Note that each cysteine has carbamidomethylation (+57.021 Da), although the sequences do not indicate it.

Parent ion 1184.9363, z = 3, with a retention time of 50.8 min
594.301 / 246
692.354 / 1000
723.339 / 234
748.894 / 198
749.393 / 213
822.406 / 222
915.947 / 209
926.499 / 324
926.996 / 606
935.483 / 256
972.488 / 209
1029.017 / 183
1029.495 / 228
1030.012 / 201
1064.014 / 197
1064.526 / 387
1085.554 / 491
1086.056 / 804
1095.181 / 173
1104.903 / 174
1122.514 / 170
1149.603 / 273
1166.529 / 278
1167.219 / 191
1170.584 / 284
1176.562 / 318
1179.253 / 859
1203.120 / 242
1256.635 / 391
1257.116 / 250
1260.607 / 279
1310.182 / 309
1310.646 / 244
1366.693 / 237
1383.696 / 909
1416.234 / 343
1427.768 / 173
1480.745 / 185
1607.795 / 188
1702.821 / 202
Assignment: AAVVCVTLLDRLDCDQINLPHDVLVEYQQR (90%)
Monoisotopic mass: 3551.7865 Da
Explained intensity: 56%
Precursor neutral mass: 3551.787 Da
Stretches of unproven order: A1-D13, C14-D15, Q16-N18, P20-H21, D22-V23, Y27-R30
Matched peaks: 594.301 -> y4, 723.339 -> y5, 822.406 -> y6, 935.483 -> y7, 1149.603 -> y9, 1383.696 -> y11, 692.354 -> y11^2+, 748.894 -> y12^2+, 926.499 -> y15^2+, 1064.014 -> y17^2+, 1029.017 -> b18^2+, 1085.554 -> b19^2+, 1366.693 -> y11-17, 1179.253 -> p-17^3+, 749.393 -> y12^2+ 13C, 926.996 -> y15^2+ 13C, 1086.056 -> b19^2+ 13C

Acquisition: Sample conditions: run type: standard. Fragmentation | HCD. These are synthetic peptides, not a digest.